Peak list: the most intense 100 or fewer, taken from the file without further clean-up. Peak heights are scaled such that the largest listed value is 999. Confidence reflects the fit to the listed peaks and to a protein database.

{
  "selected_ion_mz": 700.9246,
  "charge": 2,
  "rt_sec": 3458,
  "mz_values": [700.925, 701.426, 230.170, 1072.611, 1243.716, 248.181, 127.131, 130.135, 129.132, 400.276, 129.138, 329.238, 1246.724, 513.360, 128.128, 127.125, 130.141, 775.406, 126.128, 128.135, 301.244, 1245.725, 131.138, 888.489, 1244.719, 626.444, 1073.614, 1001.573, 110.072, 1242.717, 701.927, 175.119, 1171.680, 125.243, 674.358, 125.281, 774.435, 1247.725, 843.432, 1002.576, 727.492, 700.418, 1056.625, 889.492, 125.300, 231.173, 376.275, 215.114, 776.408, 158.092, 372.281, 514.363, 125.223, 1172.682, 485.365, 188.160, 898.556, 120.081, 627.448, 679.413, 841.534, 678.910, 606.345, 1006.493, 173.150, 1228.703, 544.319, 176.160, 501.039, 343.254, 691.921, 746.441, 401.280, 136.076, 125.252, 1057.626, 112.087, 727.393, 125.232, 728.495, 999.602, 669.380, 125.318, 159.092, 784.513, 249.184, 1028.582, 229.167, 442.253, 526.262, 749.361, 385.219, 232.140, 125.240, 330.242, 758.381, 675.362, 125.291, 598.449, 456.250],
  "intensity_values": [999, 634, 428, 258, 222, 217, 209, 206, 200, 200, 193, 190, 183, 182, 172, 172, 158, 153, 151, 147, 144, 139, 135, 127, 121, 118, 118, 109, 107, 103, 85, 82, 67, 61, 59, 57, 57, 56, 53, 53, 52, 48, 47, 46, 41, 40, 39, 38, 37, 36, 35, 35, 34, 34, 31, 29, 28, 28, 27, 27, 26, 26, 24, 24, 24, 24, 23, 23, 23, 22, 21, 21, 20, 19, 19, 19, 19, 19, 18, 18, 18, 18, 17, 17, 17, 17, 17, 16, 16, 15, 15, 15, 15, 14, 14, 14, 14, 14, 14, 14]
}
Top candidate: [TMT6plex]-VALITGGGTGLGR
Assignment confidence: very strong
Error: -0.3 ppm; Intensity explained: 74%; From protein: 2,4-dienoyl CoA reductase 1, mitochondrial (decr1, A0A8C5AFC6); Position in protein: 55-67; Organism: Gadus morhua; Order not fixed by the main ion series: none
Fragment ions: 700.925 prec++, 701.426 prec++ M+1, 230.170 cleaved tag, 1072.611 y12, 127.131 reporter, 130.135 reporter, 129.132 reporter, 400.276 b2, 129.138 reporter, 329.238 b1, 513.360 b3, 128.128 reporter, 127.125 reporter, 130.141 reporter, 775.406 y9, 126.128 reporter, 128.135 reporter, 301.244 a1, 131.138 reporter, 888.489 y10, 626.444 b4, 1073.614 y12 M+1, 1001.573 y11, 701.927 prec++ M+2, 175.119 y1, 674.358 y8, 1002.576 y11 M+1, 727.492 b5, 1056.625 b10, 889.492 y10 M+1, 231.173 cleaved tag M+1, 215.114 y2-NH3, 776.408 y9 M+1, 158.092 y1-NH3, 372.281 a2, 514.363 b3 M+1, 485.365 a3, 898.556 b8, 627.448 b4 M+1, 841.534 b7, 691.921 prec-H2O++, 401.280 b2 M+1, 1057.626 b10 M+1, 112.087 immonium R-NH3, 728.495 b5 M+1, 999.602 b9, 784.513 b6, 385.219 y4-NH3, 232.140 y2, 330.242 b1 M+1, 758.381 y9-NH3, 675.362 y8 M+1, 598.449 a4

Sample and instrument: In terms of species, the sample is from Gadus morhua. Experimental condition: material: liver. Digestion enzyme: trypsin. Instrument: Q Exactive, HCD.